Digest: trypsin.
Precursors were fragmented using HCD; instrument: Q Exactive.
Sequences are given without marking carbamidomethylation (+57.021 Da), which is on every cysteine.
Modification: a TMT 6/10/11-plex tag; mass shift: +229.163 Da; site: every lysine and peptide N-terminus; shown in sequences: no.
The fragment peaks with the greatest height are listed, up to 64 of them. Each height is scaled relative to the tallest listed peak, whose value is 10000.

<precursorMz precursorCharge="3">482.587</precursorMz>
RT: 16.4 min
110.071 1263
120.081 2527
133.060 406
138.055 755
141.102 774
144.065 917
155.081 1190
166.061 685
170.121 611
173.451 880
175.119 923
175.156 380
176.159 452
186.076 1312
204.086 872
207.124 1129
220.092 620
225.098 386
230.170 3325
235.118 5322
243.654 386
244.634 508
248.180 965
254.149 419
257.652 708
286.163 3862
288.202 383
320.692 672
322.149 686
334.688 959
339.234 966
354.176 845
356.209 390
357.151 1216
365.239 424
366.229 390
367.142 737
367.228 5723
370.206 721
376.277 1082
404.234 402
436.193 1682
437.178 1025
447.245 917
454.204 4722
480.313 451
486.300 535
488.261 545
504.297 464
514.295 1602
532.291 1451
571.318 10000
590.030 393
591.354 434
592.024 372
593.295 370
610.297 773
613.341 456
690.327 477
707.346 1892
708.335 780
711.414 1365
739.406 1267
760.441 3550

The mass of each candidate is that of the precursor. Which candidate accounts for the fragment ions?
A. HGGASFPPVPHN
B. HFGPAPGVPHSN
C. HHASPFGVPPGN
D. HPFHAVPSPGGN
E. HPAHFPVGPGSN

Candidate B. Matched b and y ions by option: 2 for A, 16 for B, 3 for C, 2 for D and 3 for E.

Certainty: very high
Peak identities:
133.060 y1
220.092 y2
357.151 y3
454.204 y4
610.297 y6
707.346 y7
354.176 y7(2+)
367.228 b1
514.295 b2
257.652 b2(2+)
571.318 b3
286.163 b3(2+)
334.688 b4(2+)
739.406 b5
370.206 b5(2+)
447.245 b7(2+)
436.193 y4-H2O
437.178 y4-NH3
339.234 a1
486.300 a2
711.414 a5
155.081 int(GP)
207.124 int(PH-CO)
225.098 int(HS)
235.118 int(PH)
254.149 int(PGV)
322.149 int(PHS)
488.261 int(PGVPH)
110.071 imm. H
120.081 imm. F
230.170 tag ion